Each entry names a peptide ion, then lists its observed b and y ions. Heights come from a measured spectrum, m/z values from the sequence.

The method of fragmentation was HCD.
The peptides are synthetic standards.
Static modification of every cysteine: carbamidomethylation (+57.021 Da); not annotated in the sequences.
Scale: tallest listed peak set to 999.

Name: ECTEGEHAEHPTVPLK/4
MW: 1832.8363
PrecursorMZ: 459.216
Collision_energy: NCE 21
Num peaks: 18
147.113 38 y1
290.081 31 b2
327.713 209 y6++
357.250 17 y3
376.877 23 y10+++
419.891 12 y11+++
438.898 375 y12+++
460.182 26 b12+++
481.912 290 y13+++
496.282 29 y9++
515.595 999 y14+++
557.366 11 y5
564.812 31 y10++
568.939 50 y15+++
590.720 28 b10++
654.419 25 y6
657.844 72 y12++
739.304 16 b13++

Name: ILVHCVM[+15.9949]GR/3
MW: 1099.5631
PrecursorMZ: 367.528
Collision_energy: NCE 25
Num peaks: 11
175.119 11 y1
227.175 60 b2
319.641 12 y5++
379.176 55 y3
388.171 999 y6++
437.705 497 y7++
478.244 83 y4
494.247 521 y8++
638.275 374 y5
775.334 114 y6
874.402 14 y7

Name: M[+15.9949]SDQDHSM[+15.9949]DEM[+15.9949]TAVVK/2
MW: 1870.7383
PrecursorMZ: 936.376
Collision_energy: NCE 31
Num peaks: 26
147.113 490 y1
235.075 170 b2
246.181 999 y2
345.250 269 y3
350.102 78 b3
416.287 203 y4
478.160 78 b4
517.334 76 y5
593.187 105 b5
604.695 135 b10++
640.286 148 y11++
678.213 285 b11++
728.737 293 b12++
730.246 302 b6
761.829 89 y13++
764.255 286 b13++
793.412 160 y7
817.278 124 b7
862.859 97 y15++
908.439 89 y8
964.314 104 b8
1079.340 205 b9
1142.507 159 y10
1208.383 143 b10
1279.566 160 y11
1394.593 73 y12

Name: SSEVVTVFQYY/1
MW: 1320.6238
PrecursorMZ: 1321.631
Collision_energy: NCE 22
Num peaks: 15
304.114 18 b3
345.145 46 y2
403.182 129 b4
473.203 67 y3
502.251 291 b5
603.298 427 b6
620.271 247 y4
702.367 698 b7
719.340 165 y5
820.388 377 y6
849.435 500 b8
919.456 117 y7
977.494 544 b9
1018.524 25 y8
1140.557 999 b10

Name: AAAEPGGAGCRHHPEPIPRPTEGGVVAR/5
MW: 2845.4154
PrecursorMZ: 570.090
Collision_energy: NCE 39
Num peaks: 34
143.081 446 b2
175.119 198 y1
214.119 160 b3
246.156 21 y2
343.161 26 b4
345.224 23 y3
443.243 14 y9++
444.293 5 y4
450.261 5 y13+++
501.314 11 y5
521.294 8 y10++
525.626 20 y15+++
558.336 80 y6
569.820 273 y11++
571.313 31 y16+++
626.362 24 y12++
669.033 15 y18+++
674.888 999 y13++
687.378 20 y7
720.689 10 b21+++
722.376 14 y19+++
739.410 63 y14++
741.383 41 y20+++
765.063 23 y21+++
784.070 70 y22+++
787.936 502 y15++
788.426 407 y8
803.077 306 y23+++
835.428 184 y24+++
856.466 32 y16++
885.479 119 y9
903.429 24 b18++
924.995 25 y17++
1080.529 7 b21++

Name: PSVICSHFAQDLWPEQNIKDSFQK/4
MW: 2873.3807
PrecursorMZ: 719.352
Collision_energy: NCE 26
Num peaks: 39
147.113 137 y1
185.092 323 b2
284.160 170 b3
391.187 167 b7++
397.245 39 b4
433.243 46 y7++
445.230 61 y11+++
464.721 156 b8++
490.264 100 y8++
500.239 91 b9++
509.272 120 y4
554.293 111 y9++
564.269 122 b10++
621.782 620 b11++
624.299 91 y5
644.307 61 b6
667.341 999 y11++
678.324 281 b12++
744.367 51 y18+++
752.394 123 y6
760.381 356 y12++
771.364 121 b13++
773.378 129 y19+++
816.923 133 y13++
826.722 128 y20+++
864.416 236 y21+++
867.413 64 b22+++
874.436 115 y14++
884.412 91 b15++
897.439 250 y22+++
926.450 275 y23+++
928.435 61 b8
938.465 79 y15++
973.984 111 y16++
979.521 129 y8
1047.518 61 y17++
1107.579 68 y9
1333.675 147 y11
1355.641 92 b12

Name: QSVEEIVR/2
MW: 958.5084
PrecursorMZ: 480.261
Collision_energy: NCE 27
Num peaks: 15
175.119 378 y1
216.098 147 b2
274.187 381 y2
315.166 50 b3
323.182 24 y5++
372.716 89 y6++
387.271 498 y3
416.232 10 y7++
444.209 10 b4
516.314 830 y4
573.251 3 b5
645.357 999 y5
744.425 472 y6
785.404 5 b7
831.457 204 y7

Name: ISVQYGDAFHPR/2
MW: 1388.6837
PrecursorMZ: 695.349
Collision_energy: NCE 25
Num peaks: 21
201.123 167 b2
272.172 424 y2
300.192 69 b3
409.231 185 y3
428.250 200 b4
481.728 25 y8++
545.757 294 y9++
556.299 91 y4
591.314 71 b5
595.291 576 y10++
627.336 195 y5
638.807 451 y11++
742.363 93 y6
763.362 50 b7
799.385 775 y7
962.448 999 y8
981.468 28 b9
1090.506 511 y9
1118.526 241 b10
1189.575 103 y10
1276.607 71 y11

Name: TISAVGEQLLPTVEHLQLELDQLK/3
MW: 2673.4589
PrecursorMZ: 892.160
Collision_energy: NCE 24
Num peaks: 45
147.113 11 y1
215.139 290 b2
260.197 14 y2
302.171 91 b3
373.208 198 b4
388.255 37 y3
472.277 154 b5
503.282 17 y4
529.298 21 b6
616.366 19 y5
618.851 15 y10++
658.341 28 b7
683.372 12 y11++
732.906 14 y12++
745.409 19 y6
783.430 12 y13++
786.399 42 b8
788.422 4 b15++
831.957 748 y14++
844.965 4 b16++
858.493 27 y7
888.499 380 y15++
899.483 65 b9
945.041 233 y16++
986.552 25 y8
1009.070 188 y17++
1012.567 32 b10
1030.057 5 b19++
1073.591 141 y18++
1086.599 3 b20++
1099.636 19 y9
1102.102 999 y19++
1144.113 9 b21++
1151.636 234 y20++
1187.155 87 y21++
1208.142 2 b22++
1230.671 416 y22++
1236.695 25 y10
1365.737 23 y11
1464.806 5 y12
1565.853 3 y13
1662.906 114 y14
1775.990 10 y15
1816.980 3 b17
1889.074 2 y16